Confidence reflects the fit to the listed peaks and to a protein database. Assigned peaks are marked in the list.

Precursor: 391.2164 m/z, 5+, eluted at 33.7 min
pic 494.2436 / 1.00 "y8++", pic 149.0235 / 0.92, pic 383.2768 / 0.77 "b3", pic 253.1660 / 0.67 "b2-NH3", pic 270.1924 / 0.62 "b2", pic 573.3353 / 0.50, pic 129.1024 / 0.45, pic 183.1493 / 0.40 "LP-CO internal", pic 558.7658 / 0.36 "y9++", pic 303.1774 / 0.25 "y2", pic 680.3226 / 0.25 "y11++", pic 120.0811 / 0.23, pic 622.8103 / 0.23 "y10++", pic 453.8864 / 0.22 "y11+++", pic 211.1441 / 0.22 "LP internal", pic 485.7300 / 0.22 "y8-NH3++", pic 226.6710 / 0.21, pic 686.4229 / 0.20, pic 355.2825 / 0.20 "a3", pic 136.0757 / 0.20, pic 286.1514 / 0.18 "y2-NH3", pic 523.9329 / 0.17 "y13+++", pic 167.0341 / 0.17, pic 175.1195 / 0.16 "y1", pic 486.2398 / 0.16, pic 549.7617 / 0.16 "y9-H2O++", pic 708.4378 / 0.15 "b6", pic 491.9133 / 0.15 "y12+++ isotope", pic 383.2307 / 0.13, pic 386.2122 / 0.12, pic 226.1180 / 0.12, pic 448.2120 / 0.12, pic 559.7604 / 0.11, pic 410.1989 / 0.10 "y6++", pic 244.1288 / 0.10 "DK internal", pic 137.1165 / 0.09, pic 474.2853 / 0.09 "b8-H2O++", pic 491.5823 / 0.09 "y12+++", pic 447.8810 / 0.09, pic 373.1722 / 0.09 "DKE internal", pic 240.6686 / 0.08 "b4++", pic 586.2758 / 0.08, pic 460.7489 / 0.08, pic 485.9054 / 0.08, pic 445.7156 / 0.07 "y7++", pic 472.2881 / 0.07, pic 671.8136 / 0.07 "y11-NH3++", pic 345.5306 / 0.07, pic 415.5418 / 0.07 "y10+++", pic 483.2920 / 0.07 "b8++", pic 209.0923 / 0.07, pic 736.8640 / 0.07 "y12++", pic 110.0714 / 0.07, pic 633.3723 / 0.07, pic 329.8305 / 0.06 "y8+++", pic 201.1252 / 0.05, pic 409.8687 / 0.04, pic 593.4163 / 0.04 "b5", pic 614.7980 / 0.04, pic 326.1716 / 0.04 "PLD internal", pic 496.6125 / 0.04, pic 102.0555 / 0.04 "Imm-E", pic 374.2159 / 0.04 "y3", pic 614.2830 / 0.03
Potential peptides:
1. LRLPLDKEPAREC[Carbamidomethyl]AQR (confidence 99%)
Modified residues: carbamidomethylation on C13; Formula: C82H142N28O25S; Precursor mass error: +1.8 ppm; Share of listed intensity explained: 62%; Backbone bonds with an ion: 12 of 15

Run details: The sample was prepared from Homo sapiens. Sample details: extract: whole proteome; method: triplex SILAC (light/medium/heavy), basic reversed-phase fractionation, Q Exactive; silac mix: light DMSO, medium lenalidomide 1 uM, heavy lenalidomide 10 uM; fraction: 08. Enzymatic digestion was performed using trypsin. Fragmentation method: HCD.